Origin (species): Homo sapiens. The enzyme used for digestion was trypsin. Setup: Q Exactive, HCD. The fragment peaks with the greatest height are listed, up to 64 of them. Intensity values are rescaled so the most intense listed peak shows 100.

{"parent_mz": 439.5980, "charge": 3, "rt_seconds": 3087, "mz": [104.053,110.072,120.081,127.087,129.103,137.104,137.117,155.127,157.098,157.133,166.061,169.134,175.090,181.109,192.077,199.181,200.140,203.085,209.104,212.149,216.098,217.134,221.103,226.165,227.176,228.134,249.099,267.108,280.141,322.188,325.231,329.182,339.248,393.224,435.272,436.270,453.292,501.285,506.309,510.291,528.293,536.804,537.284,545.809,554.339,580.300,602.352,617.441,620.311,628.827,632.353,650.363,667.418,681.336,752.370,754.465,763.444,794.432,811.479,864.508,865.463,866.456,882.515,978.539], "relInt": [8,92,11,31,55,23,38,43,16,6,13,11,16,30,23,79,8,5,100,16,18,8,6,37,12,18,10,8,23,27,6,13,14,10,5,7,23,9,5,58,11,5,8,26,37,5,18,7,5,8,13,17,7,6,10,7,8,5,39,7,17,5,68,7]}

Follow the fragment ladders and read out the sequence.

Taking the precursor at m/z 439.5980 with its charge of 3+, we get a neutral mass of 1315.772 Da.

From a start of water plus a proton (19.018), the y ions read from the C-terminal end:
y1 155.127: +136.109 = K(+8.01)
y2 226.165: +71.038 = A
y3 339.248: +113.083 = L/I
y4 453.292: +114.044 = N
y5 554.339: +101.047 = T
y6 667.418: +113.079 = L/I
y8 811.479: +144.061 = perhaps G + S (order unknown)
y9 882.515: +71.036 = A
The last y ion falls 434.26 short of MH+, which corresponds to an unread stretch

b series, reading in from the N-terminus, initial value a proton (1.007):
b2 227.176: +226.169 = tentatively L/I + L/I
b4 435.272: +208.096 = perhaps A + H (order unknown)
b5 506.309: +71.037 = A
b7 650.363: +144.054 = perhaps G + S (order unknown)
b8 763.444: +113.081 = L/I
b10 978.539: +215.095 = perhaps N + T, or Q + S (order unknown)
From the last b ion up to MH+ less water: 320.23 = an unread stretch

Sequence with mass gaps: {226.169}{208.096}A{144.054}LTNLAK(+8.01). L stands for leucine or isoleucine, which have the same mass.

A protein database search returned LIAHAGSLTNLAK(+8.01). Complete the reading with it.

LI accounts for the 226.169 gap (calc. 226.168).
AH accounts for the 208.096 gap (calc. 208.096).
GS accounts for the 144.054 gap (calc. 144.053).
Total: 1315.770 Da calculated, 1315.772 Da from the precursor.

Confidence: 0.99
Marked peaks:
immonium H: 110.072
y(1)-H2O: 137.117
y(1): 155.127
int AH-CO: 181.109
a(2): 199.181
int NL-CO: 200.140
int AH: 209.104
int TN: 216.098
y(2): 226.165
b(2): 227.176
int NL: 228.134
int AHA: 280.141
int IAH: 322.188
int LTN: 329.182
y(3): 339.248
int IAHA: 393.224
b(4): 435.272
y(4)-NH3: 436.270
y(4): 453.292
y(10)-H2O^2: 501.285
b(5): 506.309
y(10)^2: 510.291
y(11)-H2O^2: 536.804
y(11)^2: 545.809
y(5): 554.339
y(12)^2: 602.352
b(7)-H2O: 632.353
b(7): 650.363
y(6): 667.418
b(8): 763.444
y(8): 811.479
y(9): 882.515
b(10): 978.539